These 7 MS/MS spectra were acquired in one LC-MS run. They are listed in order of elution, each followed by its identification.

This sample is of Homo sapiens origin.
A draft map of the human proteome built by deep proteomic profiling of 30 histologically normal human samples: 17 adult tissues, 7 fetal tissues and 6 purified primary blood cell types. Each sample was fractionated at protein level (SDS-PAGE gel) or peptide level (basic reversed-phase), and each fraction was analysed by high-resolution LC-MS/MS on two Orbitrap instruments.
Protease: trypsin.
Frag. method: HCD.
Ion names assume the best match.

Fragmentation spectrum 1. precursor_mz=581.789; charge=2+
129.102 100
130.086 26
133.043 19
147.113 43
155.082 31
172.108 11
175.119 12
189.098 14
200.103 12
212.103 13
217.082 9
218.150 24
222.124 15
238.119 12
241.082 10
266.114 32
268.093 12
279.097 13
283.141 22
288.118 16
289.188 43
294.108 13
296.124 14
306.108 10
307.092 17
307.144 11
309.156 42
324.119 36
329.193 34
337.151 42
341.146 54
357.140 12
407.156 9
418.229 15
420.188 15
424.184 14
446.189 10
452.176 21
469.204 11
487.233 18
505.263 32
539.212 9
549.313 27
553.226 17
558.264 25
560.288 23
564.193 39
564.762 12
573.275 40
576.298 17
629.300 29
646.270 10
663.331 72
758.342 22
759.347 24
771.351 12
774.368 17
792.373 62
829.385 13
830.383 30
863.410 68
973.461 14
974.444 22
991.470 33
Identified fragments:
mz,ion
129.102,y1-H2O
663.331,y7
863.410,y9
792.373,y8
147.113,y1
289.188,y3
573.275,precursor-NH3(2+)
991.470,y10
505.263,y5
130.086,y1-NH3
218.150,y2
283.141,b2-NH3
974.444,y10-NH3
487.233,y10-H2O(2+)
576.298,y6
774.368,y8-H2O
288.118,int AES
418.229,y4
973.461,y10-H2O
172.108,b1
Interpretation: [+43.0058]-KQAESASEAAK (0.99)
Theoretical neutral mass: 1161.5626 Da

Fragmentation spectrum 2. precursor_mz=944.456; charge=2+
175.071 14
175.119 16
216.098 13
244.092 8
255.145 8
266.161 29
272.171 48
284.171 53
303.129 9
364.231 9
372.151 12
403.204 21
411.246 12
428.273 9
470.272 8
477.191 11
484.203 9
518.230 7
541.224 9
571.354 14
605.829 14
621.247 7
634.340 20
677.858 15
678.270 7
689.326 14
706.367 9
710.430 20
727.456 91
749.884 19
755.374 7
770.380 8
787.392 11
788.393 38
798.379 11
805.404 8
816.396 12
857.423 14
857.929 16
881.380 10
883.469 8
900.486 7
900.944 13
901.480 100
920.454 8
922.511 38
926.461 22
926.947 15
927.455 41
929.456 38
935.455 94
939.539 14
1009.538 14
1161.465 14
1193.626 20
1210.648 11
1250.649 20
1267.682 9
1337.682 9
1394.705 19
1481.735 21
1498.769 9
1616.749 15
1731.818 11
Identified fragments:
mz,ion
935.455,precursor-H2O(2+)
727.456,y6
272.171,y2
922.511,y8-NH3
1481.735,y15-NH3
1193.626,y11-NH3
634.340,y12(2+)
1250.649,y12-NH3
710.430,y6-NH3
749.884,y15(2+)
1394.705,y14-NH3
175.119,y1
857.929,y17(2+) isotope
1616.749,b17
677.858,y13(2+)
939.539,y8
1009.538,y9-NH3
175.071,b2
1161.465,b13
857.423,y17(2+)
605.829,y11(2+)
900.944,y18(2+)
216.098,int SQ
372.151,b4-H2O
411.246,y3-NH3
477.191,b5
1210.648,y11
706.367,y14(2+)
1337.682,y13-NH3
303.129,int SSQ
1498.769,y15
1267.682,y12
428.273,y3
484.203,int PSSPD
255.145,y2-NH3
244.092,b3-H2O
805.404,y16-NH3(2+)
621.247,b7
678.270,b8
Interpretation: SSSQSGSGPSSPDSVLRPR (0.90)
Theoretical neutral mass: 1886.9082 Da

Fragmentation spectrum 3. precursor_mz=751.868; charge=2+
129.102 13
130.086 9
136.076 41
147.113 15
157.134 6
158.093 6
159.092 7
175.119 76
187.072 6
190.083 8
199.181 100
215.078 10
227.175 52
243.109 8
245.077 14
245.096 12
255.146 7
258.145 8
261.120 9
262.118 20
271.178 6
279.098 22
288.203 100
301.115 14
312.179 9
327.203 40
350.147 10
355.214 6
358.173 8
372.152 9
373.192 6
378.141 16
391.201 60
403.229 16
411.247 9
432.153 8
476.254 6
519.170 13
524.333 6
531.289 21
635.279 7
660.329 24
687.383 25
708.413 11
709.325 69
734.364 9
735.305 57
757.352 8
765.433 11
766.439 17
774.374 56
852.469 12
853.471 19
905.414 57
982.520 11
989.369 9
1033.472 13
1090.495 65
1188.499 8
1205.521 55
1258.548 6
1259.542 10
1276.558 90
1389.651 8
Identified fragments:
mz,ion
199.181,a2
288.203,y2
1276.558,y11
175.119,y1
1090.495,y9
905.414,y7
774.374,y6
1205.521,y10
227.175,b2
660.329,y5
531.289,y4
403.229,y3
301.115,int N[+0.9840]GQ
1033.472,y8
1259.542,y11-NH3
372.152,int NEQ
1389.651,y12
1188.499,y10-NH3
432.153,int N[+0.9840]GQM
757.352,y6-NH3
158.093,y1-NH3
271.178,y2-NH3
187.072,int AN[+0.9840]
1258.548,y11-H2O
Interpretation: ILAN[+0.9840]GQMNEQDIR (0.99)
Theoretical neutral mass: 1501.7195 Da

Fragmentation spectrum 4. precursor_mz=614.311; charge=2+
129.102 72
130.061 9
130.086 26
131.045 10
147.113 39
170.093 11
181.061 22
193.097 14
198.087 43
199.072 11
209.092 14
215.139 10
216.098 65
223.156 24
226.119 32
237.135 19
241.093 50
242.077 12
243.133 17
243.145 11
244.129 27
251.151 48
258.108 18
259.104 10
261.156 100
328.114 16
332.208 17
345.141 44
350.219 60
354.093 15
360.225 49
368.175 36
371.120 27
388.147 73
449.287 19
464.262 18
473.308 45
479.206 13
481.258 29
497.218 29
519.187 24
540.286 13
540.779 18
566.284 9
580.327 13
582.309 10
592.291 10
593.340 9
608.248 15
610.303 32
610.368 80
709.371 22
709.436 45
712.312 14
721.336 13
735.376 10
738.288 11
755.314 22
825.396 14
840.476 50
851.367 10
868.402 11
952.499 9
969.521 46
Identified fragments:
mz,ion
261.156,y2
610.368,y5
388.147,b3
129.102,y1-H2O
350.219,int VHL
840.476,y7
241.093,b2-H2O
360.225,y3
251.151,int HL
969.521,y8
709.436,y6
473.308,y4
147.113,y1
368.175,int MVH
497.218,int EMVH
481.258,int MVHL
371.120,b3-NH3
244.129,y2-NH3
130.086,y1-NH3
519.187,b4
223.156,int HL-CO
755.314,b6
237.135,int VH
449.287,int VHLV
258.108,int QE
464.262,int HLVN
540.779,y9-NH3(2+)
540.286,y9-H2O(2+)
242.077,b2-NH3
868.402,b7
243.145,y2-H2O
738.288,b6-NH3
851.367,b7-NH3
259.104,b2
131.045,b1
593.340,y5-NH3
952.499,y8-NH3
Interpretation: [+43.0058]-SQEMVHLVNK (0.99)
Theoretical neutral mass: 1226.6078 Da

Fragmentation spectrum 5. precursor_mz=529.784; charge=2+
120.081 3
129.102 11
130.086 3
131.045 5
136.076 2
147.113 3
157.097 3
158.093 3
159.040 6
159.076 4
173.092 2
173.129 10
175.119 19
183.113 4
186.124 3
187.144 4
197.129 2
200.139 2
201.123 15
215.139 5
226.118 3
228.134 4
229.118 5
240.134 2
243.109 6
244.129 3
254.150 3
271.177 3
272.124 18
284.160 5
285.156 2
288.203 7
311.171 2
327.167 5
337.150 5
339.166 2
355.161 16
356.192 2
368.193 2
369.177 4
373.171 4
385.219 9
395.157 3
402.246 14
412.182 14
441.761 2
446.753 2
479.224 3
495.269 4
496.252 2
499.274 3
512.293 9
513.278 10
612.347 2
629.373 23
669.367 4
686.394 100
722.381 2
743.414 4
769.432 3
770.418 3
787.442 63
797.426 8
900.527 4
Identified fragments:
mz,ion
686.394,y6
787.442,y7
629.373,y5
175.119,y1
272.124,b2
355.161,b3-H2O
412.182,b4-H2O
402.246,y3
129.102,int GV-CO
513.278,y4-NH3
512.293,y4-H2O
385.219,y3-NH3
288.203,y2
159.040,b1
243.109,int QN
215.139,int LT
131.045,a1
669.367,y6-NH3
187.144,int LT-CO
373.171,b3
900.527,y8
228.134,int VQ
159.076,int TG
271.177,y2-NH3
769.432,y7-H2O
244.129,a2
157.097,int GV
770.418,y7-NH3
158.093,y1-NH3
441.761,y8-H2O(2+)
285.156,int GVQ
356.192,int QNL
612.347,y5-NH3
200.139,int VQ-CO
197.129,int LT-H2O
Interpretation: [+43.0058]-DLTGVQNLR (0.99)
Theoretical neutral mass: 1057.5516 Da

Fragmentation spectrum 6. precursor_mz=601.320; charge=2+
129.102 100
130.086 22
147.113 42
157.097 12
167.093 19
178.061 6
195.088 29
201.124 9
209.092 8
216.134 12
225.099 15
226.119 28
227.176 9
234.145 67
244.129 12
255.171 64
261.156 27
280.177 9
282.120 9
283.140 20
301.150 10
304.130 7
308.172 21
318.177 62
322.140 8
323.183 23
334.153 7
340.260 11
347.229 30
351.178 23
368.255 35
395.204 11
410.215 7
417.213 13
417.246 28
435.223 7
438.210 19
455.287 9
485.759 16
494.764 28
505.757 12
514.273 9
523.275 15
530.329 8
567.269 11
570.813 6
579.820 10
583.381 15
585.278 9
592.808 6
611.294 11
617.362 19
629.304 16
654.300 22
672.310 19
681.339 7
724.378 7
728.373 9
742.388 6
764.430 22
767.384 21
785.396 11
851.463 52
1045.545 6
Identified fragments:
mz,ion
129.102,a1
318.177,y3
851.463,y8
147.113,y1
195.088,int GH
494.764,y9(2+)
417.246,y4
261.156,y2
351.178,b3
323.183,a3
764.430,y7
130.086,y1-NH3
654.300,b6-H2O
767.384,b7-H2O
167.093,int GH-CO
617.362,y6
672.310,b6
438.210,b4
485.759,y9-H2O(2+)
225.099,int HS
523.275,y10(2+)
157.097,b1
244.129,y2-NH3
567.269,b5-H2O
785.396,b7
301.150,y3-NH3
201.124,int SL
514.273,y10-H2O(2+)
282.120,int GHS
585.278,b5
322.140,int SFS
530.329,y5
410.215,a4
435.223,int SFSL
304.130,int SFS-H2O
1045.545,y10
592.808,precursor-NH3(2+)
Interpretation: [+43.0058]-LGHSFSLVGNK (0.99)
Theoretical neutral mass: 1200.6251 Da

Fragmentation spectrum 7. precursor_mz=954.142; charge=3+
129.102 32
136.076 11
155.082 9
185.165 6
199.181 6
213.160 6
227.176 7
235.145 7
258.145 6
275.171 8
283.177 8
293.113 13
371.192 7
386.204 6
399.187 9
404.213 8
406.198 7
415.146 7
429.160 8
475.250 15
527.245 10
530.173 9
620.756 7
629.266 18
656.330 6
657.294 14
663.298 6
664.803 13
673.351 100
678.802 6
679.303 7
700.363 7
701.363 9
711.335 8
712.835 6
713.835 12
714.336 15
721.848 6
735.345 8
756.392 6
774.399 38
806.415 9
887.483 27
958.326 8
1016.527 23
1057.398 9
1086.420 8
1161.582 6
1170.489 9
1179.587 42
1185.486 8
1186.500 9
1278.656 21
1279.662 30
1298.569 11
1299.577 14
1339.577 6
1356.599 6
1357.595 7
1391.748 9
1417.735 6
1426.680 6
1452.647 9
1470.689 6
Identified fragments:
mz,ion
673.351,y6
1179.587,y10
774.399,y7
129.102,y1-H2O
1279.662,y11 isotope
887.483,y8
1016.527,y9
1278.656,y11
629.266,b11(2+)
475.250,y4
293.113,int YE
136.076,immonium Y
527.245,int PTAEQ
530.173,int PSDDD
1452.647,b13-NH3
399.187,int PTAE
1391.748,y12
429.160,int PEDS
275.171,y2
404.213,y3
283.177,b2-NH3
735.345,b13(2+)
711.335,b6-NH3
371.192,int TPTA
415.146,int PSDD
227.176,int LI
406.198,int YEL
679.303,b12(2+) isotope
620.756,b11-NH3(2+)
1357.595,b12 isotope
678.802,b12(2+)
386.204,y3-H2O
1161.582,y10-H2O
185.165,int VL-CO
213.160,int VL
258.145,y2-NH3
756.392,y7-H2O
1356.599,b12
1339.577,b12-NH3
656.330,y6-NH3
199.181,int LI-CO
Interpretation: [+43.0058]-KKPEDSPSDDDVLIVYELTPTAEQK (0.99)
Theoretical neutral mass: 2859.4026 Da